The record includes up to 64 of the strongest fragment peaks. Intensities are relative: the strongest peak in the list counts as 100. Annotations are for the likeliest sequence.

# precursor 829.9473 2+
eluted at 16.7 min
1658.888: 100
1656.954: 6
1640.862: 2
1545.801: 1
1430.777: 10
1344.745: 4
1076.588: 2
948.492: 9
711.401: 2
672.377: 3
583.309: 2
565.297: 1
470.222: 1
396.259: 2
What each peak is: 948.492 = y(8); 1076.588 = y(9); 672.377 = y(12)++; 1430.777 = y(13); 1545.801 = y(14); 470.222 = b(5); 583.309 = b(6); 711.401 = b(7); 565.297 = b(6)-H2O; 1658.888 = precursor; 396.259 = internal-PGLK
Best match: IDSPGLKPASQQVYR (90%)
Modified residues: none
Mass error: +0.8 ppm
Matched intensity: 92%
Backbone bonds with an ion: 6 of 14
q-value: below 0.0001
Protein's organism: Mus musculus
Observed mass: 1657.880 Da

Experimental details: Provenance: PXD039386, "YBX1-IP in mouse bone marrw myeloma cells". Sample from Mus musculus. Recorded for this sample: material: bone marrow myeloma cells; treatment: immunoprecipitation with anti-YBX1 antibody; extract: YBX1 immunoprecipitate, in-gel trypsin digest. Proteins were subjected to digestion with trypsin. Fragmentation by CID; spectra measured on Q Exactive HF.